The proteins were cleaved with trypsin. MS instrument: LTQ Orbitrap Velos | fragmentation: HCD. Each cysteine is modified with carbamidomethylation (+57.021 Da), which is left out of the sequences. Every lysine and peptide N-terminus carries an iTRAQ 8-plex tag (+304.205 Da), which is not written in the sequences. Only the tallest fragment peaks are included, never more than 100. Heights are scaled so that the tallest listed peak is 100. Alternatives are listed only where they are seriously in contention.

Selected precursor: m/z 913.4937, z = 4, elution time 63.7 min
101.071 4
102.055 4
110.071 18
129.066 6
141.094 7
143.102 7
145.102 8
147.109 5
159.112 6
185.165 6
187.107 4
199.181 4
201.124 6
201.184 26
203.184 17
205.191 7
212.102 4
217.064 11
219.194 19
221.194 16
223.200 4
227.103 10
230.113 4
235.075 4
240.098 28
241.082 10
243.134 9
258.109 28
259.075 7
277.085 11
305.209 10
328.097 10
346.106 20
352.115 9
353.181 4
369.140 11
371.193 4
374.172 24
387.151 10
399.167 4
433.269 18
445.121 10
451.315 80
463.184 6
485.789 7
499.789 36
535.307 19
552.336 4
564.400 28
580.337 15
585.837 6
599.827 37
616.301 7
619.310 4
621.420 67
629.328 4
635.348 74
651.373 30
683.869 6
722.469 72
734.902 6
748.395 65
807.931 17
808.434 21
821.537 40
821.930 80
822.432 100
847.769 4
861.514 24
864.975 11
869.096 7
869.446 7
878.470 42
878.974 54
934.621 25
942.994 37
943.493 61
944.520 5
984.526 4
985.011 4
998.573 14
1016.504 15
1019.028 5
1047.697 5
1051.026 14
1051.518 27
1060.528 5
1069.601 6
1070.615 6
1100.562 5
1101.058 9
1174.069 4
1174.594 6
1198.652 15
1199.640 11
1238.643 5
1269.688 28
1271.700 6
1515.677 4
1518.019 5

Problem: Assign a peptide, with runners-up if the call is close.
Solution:
1. QFAPIHAEAPEFIEM[+15.9949]SVEQEILVTGIK, 0.99

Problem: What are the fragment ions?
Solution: 822.432 b12++ isotope, 451.315 y1, 821.930 b12++, 635.348 b9++, 722.469 y4, 621.420 y3, 748.395 b11++, 943.493 b14++ isotope, 878.974 b13++ isotope, 878.470 b13++, 821.537 y5, 599.827 b8++, 942.994 b14++, 499.789 b6++, 651.373 b3, 564.400 y2, 258.109 EQ internal, 240.098 EQ-H2O internal, 1269.688 b9, 1051.518 b16-NH3++, 934.621 y6, 374.172 PEF internal, 861.514 b5, 535.307 b7++, 433.269 b1, 110.071 imm H, 1016.504 b15++, 1198.652 b8, 580.337 b2, 1051.026 b16-H2O++, 998.573 b6, 217.064 M[+15.9949]S-H2O internal, 369.140 EQE-H2O internal, 1199.640 b8 isotope, 277.085 EM[+15.9949] internal, 305.209 whole tag, 387.151 EQE internal, 227.103 PE internal, 1101.058 b17-NH3++, 243.134 IE internal, 616.301 PEFIE internal, 259.075 EM[+15.9949]-H2O internal, 1070.615 b7 isotope, 159.112 SV-CO internal, 683.869 b10++, 201.124 VT internal, 463.184 EM[+15.9949]SV internal, 1069.601 b7, 1047.697 y7, 1100.562 b17-H2O++, 235.075 M[+15.9949]S internal, 230.113 EQ-CO internal, 102.055 imm E, 619.310 PIHAEA internal, 353.181 QEI-H2O internal, 371.193 QEI internal, 187.107 SV internal, 1174.069 b18++, 101.071 imm Q, 552.336 a2

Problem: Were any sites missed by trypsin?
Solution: No site was missed.

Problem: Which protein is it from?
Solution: ATP synthase F(1) complex catalytic subunit beta, mitochondrial (Atp5f1b, P10719, Rattus norvegicus), residues 162 to 188; the same sequence is also encoded elsewhere (other genes: 1).

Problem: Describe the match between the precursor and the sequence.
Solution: Calculated m/z: 913.4955; error: -1.9 ppm.

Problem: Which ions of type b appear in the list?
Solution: b1, b2, b3, b5, b6, b7, b8, b9, b10, b11, b12, b13, b14, b15 and b18.